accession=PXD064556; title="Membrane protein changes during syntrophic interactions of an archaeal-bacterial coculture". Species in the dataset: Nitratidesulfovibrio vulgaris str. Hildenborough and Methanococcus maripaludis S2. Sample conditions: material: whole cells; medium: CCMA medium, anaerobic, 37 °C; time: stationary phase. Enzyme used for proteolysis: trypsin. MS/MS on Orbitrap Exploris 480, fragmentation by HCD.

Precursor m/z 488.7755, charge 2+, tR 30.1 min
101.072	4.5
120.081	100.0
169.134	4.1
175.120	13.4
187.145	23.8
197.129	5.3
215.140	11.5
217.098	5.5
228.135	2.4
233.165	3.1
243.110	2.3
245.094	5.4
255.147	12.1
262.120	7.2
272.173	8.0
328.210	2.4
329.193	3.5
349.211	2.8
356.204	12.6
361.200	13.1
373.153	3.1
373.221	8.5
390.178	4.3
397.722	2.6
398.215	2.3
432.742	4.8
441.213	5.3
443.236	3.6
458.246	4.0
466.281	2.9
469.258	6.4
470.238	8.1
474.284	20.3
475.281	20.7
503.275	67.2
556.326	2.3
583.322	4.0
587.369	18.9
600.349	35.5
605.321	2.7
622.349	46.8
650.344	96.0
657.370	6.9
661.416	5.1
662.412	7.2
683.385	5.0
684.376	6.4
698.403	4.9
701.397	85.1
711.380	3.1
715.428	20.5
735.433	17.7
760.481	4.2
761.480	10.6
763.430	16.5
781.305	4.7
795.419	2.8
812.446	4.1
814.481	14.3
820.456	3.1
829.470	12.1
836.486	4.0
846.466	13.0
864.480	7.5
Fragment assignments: imm Q = 101.07; imm F = 120.08; y1 = 175.12; b2-NH3 = 245.09; b2 = 262.12; y2 = 361.20; b3-NH3 = 373.15; b3 = 390.18; y3 = 474.28; y4 = 587.37; y5-NH3 = 698.40; y5 = 715.43; y6-NH3 = 812.45; y6 = 829.47
Proposed sequence: FNQLLWR
Conf.: 0.99
Other possibilities: none found
Calculated mass: 975.5290 Da | Backbone bonds with an ion: 6 of 6 | Species: Nitratidesulfovibrio vulgaris | Neutral mass: 975.536 Da
Likely also present: RGAAFFITLNTPR, 3+, precursor 488.61. Ions: y2 = 272.17; b4 = 356.20; y3 = 373.22; b5 = 503.28; y5 = 600.35; b6 = 650.34; y6 = 701.40; b7 = 763.43; y7 = 814.48; b8 = 864.48